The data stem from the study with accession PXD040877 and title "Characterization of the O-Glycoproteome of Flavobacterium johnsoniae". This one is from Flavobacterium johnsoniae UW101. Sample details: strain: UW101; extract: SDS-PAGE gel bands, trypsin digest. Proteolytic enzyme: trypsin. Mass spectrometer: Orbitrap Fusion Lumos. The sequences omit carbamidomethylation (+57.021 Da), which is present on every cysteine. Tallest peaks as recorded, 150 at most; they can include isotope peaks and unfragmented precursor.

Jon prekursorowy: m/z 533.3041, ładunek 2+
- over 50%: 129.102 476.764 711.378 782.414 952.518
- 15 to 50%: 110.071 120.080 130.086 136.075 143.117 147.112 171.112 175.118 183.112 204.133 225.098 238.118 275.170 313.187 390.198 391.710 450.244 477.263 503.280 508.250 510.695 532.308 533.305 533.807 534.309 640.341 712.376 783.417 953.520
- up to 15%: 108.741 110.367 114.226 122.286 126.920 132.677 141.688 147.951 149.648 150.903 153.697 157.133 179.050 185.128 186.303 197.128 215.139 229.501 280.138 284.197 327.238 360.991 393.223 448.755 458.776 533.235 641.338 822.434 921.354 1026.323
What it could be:
1) IGIAAHIDAGK (almost certain)
Molecular formula: C47H80N14O14; Calculated monoisotopic mass: 1064.5978 Da; Intensity explained: 67%; Backbone bonds with an ion: 10 of 10; Source protein: Elongation factor G (fusA, A5FMY3); Specificity: one end was not made by the enzyme; Residues whose order the peaks leave open: none
Fragment annotation: 110.071 Imm-H | 129.102 y1-18 | 130.086 y1-17 | 143.117 a2 | 147.112 y1 | 157.133 int(IA-28) | 171.112 b2 | 185.128 int(IA) | 204.133 y2 | 275.170 y3 | 280.138 int(AAH) | 284.197 b3 | 313.187 int(GIAA) | 390.198 y4 | 391.710 y8^2 | 393.223 int(IAAH) | 476.764 y10^2 | 477.263 y10^2 13C | 503.280 y5 | 533.305 prec^2 | 533.807 prec^2 13C | 534.309 prec^2 13C2 | 640.341 y6 | 641.338 y6 13C | 711.378 y7 | 712.376 y7 13C | 782.414 y8 | 783.417 y8 13C | 952.518 y10 | 953.520 y10 13C